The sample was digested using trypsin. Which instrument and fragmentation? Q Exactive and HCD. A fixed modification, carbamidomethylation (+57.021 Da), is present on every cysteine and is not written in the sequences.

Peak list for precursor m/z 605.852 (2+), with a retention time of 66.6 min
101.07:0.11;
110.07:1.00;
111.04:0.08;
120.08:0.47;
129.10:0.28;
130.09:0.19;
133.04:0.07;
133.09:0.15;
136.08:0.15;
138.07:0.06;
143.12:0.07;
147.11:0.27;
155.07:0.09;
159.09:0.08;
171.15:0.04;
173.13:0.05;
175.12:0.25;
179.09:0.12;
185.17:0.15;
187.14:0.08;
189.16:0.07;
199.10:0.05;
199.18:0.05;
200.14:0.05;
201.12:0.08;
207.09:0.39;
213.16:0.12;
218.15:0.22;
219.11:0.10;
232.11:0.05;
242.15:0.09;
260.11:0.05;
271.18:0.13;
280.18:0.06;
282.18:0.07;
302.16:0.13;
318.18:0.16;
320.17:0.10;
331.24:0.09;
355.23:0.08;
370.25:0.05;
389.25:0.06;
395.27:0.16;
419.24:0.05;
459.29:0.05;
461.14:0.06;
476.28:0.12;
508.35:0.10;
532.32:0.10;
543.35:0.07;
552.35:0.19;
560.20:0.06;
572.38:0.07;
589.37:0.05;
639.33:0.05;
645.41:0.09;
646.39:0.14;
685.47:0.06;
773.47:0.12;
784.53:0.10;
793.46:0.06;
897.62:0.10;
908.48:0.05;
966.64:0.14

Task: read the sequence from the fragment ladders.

Precursor m/z 605.852, charge 2+, neutral mass 1209.689 Da.

Stepping through the y ions from the C-terminus, beginning from water plus a proton (19.018):
y1 147.11: +128.09 = K
y2 218.15: +71.04 = A
y3 331.24: +113.09 = L/I
y4 459.29: +128.05 = Q
y5 572.38: +113.09 = L/I
y6 685.47: +113.09 = L/I
y7 784.53: +99.06 = V
y8 897.62: +113.09 = L/I
Taking the last y ion from MH+ leaves 313.08 = an unread stretch

Combined: <313.08>LVLLQLAK. These steps give only the mass of each gap. Leu and Ile weigh the same, so both are written L.

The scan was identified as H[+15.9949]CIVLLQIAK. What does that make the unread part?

H[+15.9949]C[+57.0215] weighs 313.084, for the gap of 313.08.
Whole peptide: calculated 1209.690 Da, measured 1209.689.

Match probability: 0.90
Peak assignments: [(110.07, "imm H"), (129.10, "y1-18"), (147.11, "y1"), (218.15, "y2"), (130.09, "y1-17"), (101.07, "imm Q"), (897.62, "y8"), (320.17, "b5^2"), (784.53, "y7"), (331.24, "y3"), (201.12, "y2-17"), (355.23, "int. LLQ"), (133.04, "imm C(cam)"), (572.38, "y5"), (685.47, "y6"), (200.14, "y2-18"), (639.33, "b5"), (459.29, "y4")]